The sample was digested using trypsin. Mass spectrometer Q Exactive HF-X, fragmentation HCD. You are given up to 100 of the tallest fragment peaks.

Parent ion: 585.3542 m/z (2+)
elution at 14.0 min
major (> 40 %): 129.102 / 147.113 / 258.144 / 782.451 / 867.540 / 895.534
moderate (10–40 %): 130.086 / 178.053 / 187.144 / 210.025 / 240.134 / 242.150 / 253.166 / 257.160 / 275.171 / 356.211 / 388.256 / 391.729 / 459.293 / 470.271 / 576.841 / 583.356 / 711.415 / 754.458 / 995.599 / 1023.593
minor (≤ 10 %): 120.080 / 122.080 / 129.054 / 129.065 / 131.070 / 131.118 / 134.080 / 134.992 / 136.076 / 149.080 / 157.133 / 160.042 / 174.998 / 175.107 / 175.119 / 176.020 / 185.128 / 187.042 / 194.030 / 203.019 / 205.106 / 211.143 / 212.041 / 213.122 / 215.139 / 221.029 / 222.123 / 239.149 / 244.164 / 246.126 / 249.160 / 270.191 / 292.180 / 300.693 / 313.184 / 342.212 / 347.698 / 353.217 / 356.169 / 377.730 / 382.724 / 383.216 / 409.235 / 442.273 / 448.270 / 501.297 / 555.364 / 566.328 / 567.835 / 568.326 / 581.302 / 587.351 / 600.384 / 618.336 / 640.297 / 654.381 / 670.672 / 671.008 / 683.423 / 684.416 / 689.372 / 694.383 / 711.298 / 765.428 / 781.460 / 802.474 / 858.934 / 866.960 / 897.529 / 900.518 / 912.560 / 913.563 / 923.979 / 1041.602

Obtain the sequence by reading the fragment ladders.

In neutral form, the 2+ precursor at m/z 585.3542 has a mass of 1168.694 Da.

y ions: C-terminus first, starting mass water plus a proton (19.018):
y1 147.113: +128.095 = K
y2 275.171: +128.058 = Q
y3 388.256: +113.085 = L/I
y4 459.293: +71.037 = A
y5 587.351: +128.058 = Q
y 900.518: +313.167 = a gap that this step does not resolve
End of the y ladder to MH+: 269.18 = perhaps L/I + R (order unknown)

b ions read from the N-terminal end; the starting point is a proton (1.007):
b2 270.191: +269.184 = perhaps L/I + R (order unknown)
b4 470.271: +200.080 = perhaps A + E (order unknown)
b5 583.356: +113.085 = L/I
b6 711.415: +128.059 = Q
b7 782.451: +71.036 = A
b8 895.534: +113.083 = L/I
b9 1023.593: +128.059 = Q
From the last b ion to the whole peptide (MH+ - H2O): 128.10 = K

So far the sequence reads <269.184><200.080>LQALQK, with masses in place of the unread parts. L stands for leucine or isoleucine, which have the same mass.

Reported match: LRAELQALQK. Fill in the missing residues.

- LR: calculated 269.185, observed 269.184
- AE: calculated 200.080, observed 200.080
Peptide mass: 1168.693 Da (calculated).

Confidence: almost certain
Fragment ions: {"147.113": "y1", "275.171": "y2", "388.256": "y3", "459.293": "y4", "587.351": "y5", "900.518": "y8", "270.191": "b2", "470.271": "b4", "583.356": "b5", "292.180": "b5^2+", "711.415": "b6", "356.211": "b6^2+", "782.451": "b7", "391.729": "b7^2+", "895.534": "b8", "448.270": "b8^2+", "1023.593": "b9", "129.102": "y1-H2O", "130.086": "y1-NH3", "257.160": "y2-H2O", "258.144": "y2-NH3", "253.166": "b2-NH3", "566.328": "b5-NH3", "694.383": "b6-NH3", "347.698": "b6-NH3^2+", "765.428": "b7-NH3", "382.724": "b7-H2O^2+", "383.216": "b7-NH3^2+", "442.273": "a4", "555.364": "a5", "683.423": "a6", "754.458": "a7", "867.540": "a8", "995.599": "a9", "576.841": "parent-NH3^2+", "157.133": "int(AL-CO)", "185.128": "int(AL)", "242.150": "int(LQ)", "313.184": "int(LQA)"}